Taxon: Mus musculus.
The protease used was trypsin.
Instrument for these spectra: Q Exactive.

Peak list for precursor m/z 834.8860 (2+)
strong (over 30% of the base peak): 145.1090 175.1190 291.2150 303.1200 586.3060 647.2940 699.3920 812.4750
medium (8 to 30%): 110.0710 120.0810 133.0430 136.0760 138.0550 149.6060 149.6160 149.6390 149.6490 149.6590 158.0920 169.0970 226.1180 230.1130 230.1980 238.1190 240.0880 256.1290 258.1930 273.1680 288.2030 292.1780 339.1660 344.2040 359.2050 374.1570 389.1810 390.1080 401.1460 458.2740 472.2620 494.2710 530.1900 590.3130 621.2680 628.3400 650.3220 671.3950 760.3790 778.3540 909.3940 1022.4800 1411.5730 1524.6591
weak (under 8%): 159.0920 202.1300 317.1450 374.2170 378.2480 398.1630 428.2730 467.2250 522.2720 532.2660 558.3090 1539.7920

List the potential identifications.
(+144.10)-LC(+57.02)NDLMSC(+57.02)VQER (almost certain, 99%)

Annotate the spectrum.
imm C(cam): 133.0430
tag ion: 145.1090
y1-NH3+: 158.0920
y1+: 175.1190
a1+: 230.1980
b1+: 258.1930
C(+57.02)ND internal: 390.1080
b3+: 532.2660
b4+: 647.2940
b5+: 760.3790
y6+: 778.3540
y7+: 909.3940
y8+: 1022.4800
y11+: 1411.5730

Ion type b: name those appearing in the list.
b1, b3, b4 and b5.